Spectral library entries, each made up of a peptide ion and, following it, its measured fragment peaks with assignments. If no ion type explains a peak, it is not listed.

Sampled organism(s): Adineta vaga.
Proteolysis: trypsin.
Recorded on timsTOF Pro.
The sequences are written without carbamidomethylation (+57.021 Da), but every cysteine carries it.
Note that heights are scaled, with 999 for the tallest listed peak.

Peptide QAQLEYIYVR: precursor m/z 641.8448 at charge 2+
274.19 62 y2
310.15 88 b3-H2O
311.14 391 b3-NH3
328.16 173 b3
420.22 71 y3-NH3
423.24 45 b4-H2O
424.22 115 b4-NH3
437.25 330 y3
533.29 159 y8-H2O^2
550.34 351 y4
552.28 88 b5-H2O
553.27 109 b5-NH3
632.84 972 parent-H2O^2
713.40 999 y5
824.43 154 y6-H2O
842.44 958 y6
955.53 647 y7
1066.56 127 y8-NH3
1083.58 380 y8
1154.62 81 y9
1155.62 83 y9 M+1
Posterior probability: 0.99

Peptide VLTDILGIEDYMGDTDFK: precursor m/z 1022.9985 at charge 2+
314.21 82 b3
330.17 128 internal LTD
411.23 160 b4-H2O
429.24 722 b4
443.25 390 internal LTDI
510.26 197 y4
514.33 564 a5
524.31 173 b5-H2O
542.32 999 b5
625.28 140 y5
637.39 113 b6-H2O
655.40 715 b6
682.30 355 y6
694.42 140 b7-H2O
712.42 539 b7
797.51 105 a8
813.34 229 y7
825.51 310 b8
954.55 98 b9
976.40 152 y8
1069.59 86 b10
1091.44 193 y9
1220.48 395 y10
1333.55 105 y11
1390.59 407 y12
1503.67 146 y13
1504.66 156 y13 M+1
Posterior probability: 0.99